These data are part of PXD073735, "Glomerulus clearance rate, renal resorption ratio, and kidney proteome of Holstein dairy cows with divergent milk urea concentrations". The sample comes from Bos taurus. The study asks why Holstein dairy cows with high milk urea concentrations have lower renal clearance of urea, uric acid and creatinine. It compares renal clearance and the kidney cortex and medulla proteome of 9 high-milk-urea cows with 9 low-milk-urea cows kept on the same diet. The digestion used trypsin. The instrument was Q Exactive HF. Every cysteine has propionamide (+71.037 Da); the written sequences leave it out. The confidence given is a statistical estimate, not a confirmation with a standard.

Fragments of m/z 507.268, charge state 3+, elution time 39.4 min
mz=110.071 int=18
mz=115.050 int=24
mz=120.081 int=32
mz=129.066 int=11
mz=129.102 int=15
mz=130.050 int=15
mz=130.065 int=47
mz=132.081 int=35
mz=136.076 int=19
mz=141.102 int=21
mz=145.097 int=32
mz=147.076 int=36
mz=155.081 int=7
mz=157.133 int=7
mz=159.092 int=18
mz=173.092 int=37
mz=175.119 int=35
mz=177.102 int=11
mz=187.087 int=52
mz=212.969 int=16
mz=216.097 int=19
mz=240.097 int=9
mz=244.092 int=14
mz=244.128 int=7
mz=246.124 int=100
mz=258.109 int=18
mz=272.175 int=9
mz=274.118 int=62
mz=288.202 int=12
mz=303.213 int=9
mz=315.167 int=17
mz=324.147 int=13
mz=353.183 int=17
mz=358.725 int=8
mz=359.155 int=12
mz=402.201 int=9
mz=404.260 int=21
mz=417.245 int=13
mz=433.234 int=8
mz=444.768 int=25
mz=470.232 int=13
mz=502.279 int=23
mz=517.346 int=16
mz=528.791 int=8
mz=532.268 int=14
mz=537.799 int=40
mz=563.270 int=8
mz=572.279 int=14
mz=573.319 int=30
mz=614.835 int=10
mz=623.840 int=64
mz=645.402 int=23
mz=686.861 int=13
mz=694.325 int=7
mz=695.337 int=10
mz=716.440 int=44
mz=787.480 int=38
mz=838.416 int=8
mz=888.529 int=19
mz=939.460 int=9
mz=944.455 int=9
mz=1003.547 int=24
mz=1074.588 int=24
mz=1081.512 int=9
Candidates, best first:
1. SWTAADTAAQITKR - very strong
Modified residues: none | Monoisotopic mass: 1518.7791 Da | Backbone bonds with an ion: 12 of 13 | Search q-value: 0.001 | Observed mass: 1518.782 Da | Order not fixed by the main ion series: S1-W2
Identified fragments: {"175.12": "y1 +R", "303.21": "y2 +K", "404.26": "y3 +T", "517.35": "y4 +I", "645.40": "y5 +Q", "716.44": "y6 +A", "358.73": "y6²⁺", "787.48": "y7 +A", "888.53": "y8 +T", "444.77": "y8²⁺", "1003.55": "y9 +D", "502.28": "y9²⁺", "1074.59": "y10 +A", "537.80": "y10²⁺", "573.32": "y11²⁺ +A", "623.84": "y12²⁺ +T", "274.12": "b2 +SW", "528.79": "y10-H2O²⁺", "614.84": "y12-H2O²⁺", "246.12": "a2", "145.10": "internal-TA-CO", "155.08": "internal-TA-H2O", "173.09": "internal-TA", "244.13": "internal-TAA", "258.11": "internal-AAD", "359.16": "internal-TAAD", "159.09": "Imm-W"}